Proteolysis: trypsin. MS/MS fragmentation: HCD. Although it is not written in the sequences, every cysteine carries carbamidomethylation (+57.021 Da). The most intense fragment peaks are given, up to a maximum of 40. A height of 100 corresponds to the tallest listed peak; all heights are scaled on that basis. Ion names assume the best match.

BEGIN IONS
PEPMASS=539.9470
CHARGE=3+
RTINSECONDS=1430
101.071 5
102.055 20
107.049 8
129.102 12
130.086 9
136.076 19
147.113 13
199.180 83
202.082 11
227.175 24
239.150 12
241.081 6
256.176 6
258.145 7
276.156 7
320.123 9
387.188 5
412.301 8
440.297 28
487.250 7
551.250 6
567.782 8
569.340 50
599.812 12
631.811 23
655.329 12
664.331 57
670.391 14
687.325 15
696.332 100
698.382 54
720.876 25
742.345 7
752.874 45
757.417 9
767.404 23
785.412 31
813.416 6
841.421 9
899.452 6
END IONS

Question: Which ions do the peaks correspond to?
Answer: y(1) = 147.113, y(2) = 276.156, y(4) = 551.250, y(9)++ = 567.782, y(10)++ = 631.811, y(11)++ = 696.332, y(12)++ = 752.874, b(2) = 227.175, y(1)-H2O = 129.102, y(1)-NH3 = 130.086, y(2)-H2O = 258.145, y(3)-NH3 = 387.188, y(4)-CH4SO = 487.250, y(7)-CH4SO = 785.412, y(10)-CH4SO++ = 599.812, y(11)-CH4SO++ = 664.331, y(11)-H2O++ = 687.325, y(12)-CH4SO++ = 720.876, a(2) = 199.180, Q immonium = 101.071, E immonium = 102.055

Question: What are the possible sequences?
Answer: LLEQERAQVM[Oxidation]QEK
Estimated confidence: 0.99